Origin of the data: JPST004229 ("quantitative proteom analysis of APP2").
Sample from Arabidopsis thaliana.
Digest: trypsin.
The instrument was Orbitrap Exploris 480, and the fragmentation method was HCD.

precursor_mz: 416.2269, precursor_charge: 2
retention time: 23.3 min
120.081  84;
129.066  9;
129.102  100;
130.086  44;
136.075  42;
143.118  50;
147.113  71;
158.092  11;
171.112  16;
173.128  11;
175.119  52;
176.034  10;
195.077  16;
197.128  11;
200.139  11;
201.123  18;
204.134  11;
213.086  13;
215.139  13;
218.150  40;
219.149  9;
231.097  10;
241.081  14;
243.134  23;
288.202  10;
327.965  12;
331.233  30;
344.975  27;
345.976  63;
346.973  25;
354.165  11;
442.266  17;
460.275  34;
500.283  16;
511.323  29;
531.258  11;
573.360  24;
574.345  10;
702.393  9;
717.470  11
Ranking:
  EELELAK - 99%
Chemical formula: C36H62N8O14
Error: +0.8 ppm
Measured neutral mass: 830.439 Da
Order not shown by the fragments: none
Ion assignments: 129.102 y1-H2O; 130.086 y1-NH3; 147.113 y1; 200.139 y2-H2O; 201.123 y2-NH3; 218.150 y2; 231.097 a2; 241.081 b2-H2O; 331.233 y3; 354.165 b3-H2O; 442.266 y4-H2O; 460.275 y4; 573.360 y5